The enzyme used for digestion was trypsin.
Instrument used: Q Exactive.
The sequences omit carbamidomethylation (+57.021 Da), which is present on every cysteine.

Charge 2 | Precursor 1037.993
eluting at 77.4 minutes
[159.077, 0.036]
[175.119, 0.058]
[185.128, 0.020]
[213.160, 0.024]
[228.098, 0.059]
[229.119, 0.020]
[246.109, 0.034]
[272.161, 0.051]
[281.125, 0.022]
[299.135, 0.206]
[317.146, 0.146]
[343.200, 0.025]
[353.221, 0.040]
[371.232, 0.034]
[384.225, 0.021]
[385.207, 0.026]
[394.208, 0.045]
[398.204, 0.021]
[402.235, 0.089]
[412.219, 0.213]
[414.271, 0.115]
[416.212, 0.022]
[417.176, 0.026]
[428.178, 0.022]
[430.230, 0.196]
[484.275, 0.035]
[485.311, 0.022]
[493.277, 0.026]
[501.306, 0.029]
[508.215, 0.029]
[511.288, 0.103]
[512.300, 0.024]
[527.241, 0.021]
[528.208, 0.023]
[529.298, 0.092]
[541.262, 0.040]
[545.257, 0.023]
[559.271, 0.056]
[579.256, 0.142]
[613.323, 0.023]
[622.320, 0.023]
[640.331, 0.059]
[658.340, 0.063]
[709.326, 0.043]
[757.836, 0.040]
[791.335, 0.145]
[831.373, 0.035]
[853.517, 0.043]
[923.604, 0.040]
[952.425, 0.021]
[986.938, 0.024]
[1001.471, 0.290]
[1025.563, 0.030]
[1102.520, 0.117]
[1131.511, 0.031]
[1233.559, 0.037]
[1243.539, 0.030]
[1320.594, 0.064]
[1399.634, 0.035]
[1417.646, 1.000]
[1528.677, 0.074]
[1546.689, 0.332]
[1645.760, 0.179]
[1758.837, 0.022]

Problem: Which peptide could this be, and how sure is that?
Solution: SASALVEPSMTPLPDASMDR 0.99

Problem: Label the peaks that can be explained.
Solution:
159.077  b2+
175.119  y1+
185.128  internal AL
213.160  internal LV
228.098  b3-H2O+
229.119  internal VE
246.109  b3+
272.161  internal SAL
299.135  b4-H2O+
317.146  b4+
343.200  internal ASAL
371.232  internal SALV
402.235  a5+
412.219  b5-H2O+
430.230  b5+
501.306  a6+
508.215  y4+
511.288  b6-H2O+
529.298  b6+
579.256  y5+
640.331  b7-H2O+
658.340  b7+
709.326  y13++
791.335  y7+
1001.471  y9+
1102.520  y10+
1233.559  y11+
1320.594  y12+
1399.634  y13-H2O+
1417.646  y13+
1528.677  y14-H2O+
1546.689  y14+
1645.760  y15+
1758.837  y16+